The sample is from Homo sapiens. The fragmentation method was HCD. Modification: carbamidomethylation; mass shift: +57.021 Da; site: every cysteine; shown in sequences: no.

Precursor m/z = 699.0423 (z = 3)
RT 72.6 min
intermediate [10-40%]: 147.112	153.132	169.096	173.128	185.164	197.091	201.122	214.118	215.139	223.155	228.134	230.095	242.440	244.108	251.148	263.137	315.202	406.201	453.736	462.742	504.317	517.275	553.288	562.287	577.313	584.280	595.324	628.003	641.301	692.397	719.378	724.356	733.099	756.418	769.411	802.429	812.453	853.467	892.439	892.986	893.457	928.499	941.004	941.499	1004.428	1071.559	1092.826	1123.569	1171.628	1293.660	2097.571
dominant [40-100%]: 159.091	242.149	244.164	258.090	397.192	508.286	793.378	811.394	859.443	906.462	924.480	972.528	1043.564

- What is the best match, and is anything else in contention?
  HLSAVSESIQALGWVAMAPK (prob. 0.99)

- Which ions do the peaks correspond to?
  859.443 [y8], 793.378 [b8-H2O], 244.164 [y2], 811.394 [b8], 159.091 [imm W], 397.192 [b8-H2O^2], 1043.564 [y10], 508.286 [b5], 972.528 [y9], 924.480 [b9], 242.149 [int. IQ], 906.462 [b9-H2O], 453.736 [b9-H2O^2], 724.356 [b7], 315.202 [y3], 562.287 [b11^2], 173.128 [int. LS-CO], 517.275 [y5], 169.096 [int. AP], 251.148 [b2], 1123.569 [b11], 1293.660 [b13], 802.429 [y7], 201.122 [int. LS], 577.313 [b6-H2O], 1171.628 [y11], 244.108 [int. GW], 595.324 [b6], 147.112 [y1], 553.288 [b11-H2O^2], 223.155 [a2], 462.742 [b9^2], 406.201 [b8^2]

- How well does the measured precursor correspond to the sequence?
  Theoretical m/z = 699.0383, thus error = +5.7 ppm.

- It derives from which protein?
  Adenylyl cyclase-associated protein 1 (CAP1, Q01518), residues 130 to 149.